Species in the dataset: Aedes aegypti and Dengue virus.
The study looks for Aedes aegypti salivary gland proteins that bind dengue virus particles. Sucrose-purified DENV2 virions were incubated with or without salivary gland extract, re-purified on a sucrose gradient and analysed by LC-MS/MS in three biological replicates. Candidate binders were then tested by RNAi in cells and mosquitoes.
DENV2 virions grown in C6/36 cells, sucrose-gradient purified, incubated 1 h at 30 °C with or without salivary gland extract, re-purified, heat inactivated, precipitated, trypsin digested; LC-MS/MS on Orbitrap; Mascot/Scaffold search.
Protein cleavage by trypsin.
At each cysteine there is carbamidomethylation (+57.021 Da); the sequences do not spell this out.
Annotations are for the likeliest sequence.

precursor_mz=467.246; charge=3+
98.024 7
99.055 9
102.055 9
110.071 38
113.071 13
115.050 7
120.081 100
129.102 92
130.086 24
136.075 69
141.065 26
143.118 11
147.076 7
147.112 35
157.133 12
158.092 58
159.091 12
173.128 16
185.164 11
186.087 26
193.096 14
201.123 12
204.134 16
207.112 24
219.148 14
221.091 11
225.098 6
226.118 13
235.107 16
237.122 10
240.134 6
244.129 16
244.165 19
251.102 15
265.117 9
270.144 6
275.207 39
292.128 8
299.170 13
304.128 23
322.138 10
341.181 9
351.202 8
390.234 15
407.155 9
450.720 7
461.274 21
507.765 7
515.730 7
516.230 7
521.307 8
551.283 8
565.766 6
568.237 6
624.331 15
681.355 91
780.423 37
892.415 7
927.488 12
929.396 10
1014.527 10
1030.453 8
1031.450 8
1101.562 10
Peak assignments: 147.112 y1 | 275.207 y2 | 390.234 y3 | 461.274 y4 | 624.331 y5 | 681.355 y6 | 341.181 y6++ | 780.423 y7 | 927.488 y8 | 1014.527 y9 | 507.765 y9++ | 1101.562 y10 | 551.283 y10++ | 186.087 b2 | 299.170 b3 | 129.102 y1-H2O | 130.086 y1-NH3 | 158.092 a2 | 173.128 int LS-CO | 193.096 int GY-CO | 201.123 int LS | 207.112 int SF-CO | 221.091 int GY | 235.107 int SF | 244.129 int DK | 292.128 int GYA | 304.128 int SSF-H2O | 322.138 int SSF | 407.155 int GYAD | 120.081 Imm-F | 136.075 Imm-Y
Interpretation: NALSSFVGYADKK (99%)
Mods: none; Backbone bonds with an ion: 11 of 12; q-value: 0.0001; Measured neutral mass: 1398.716 Da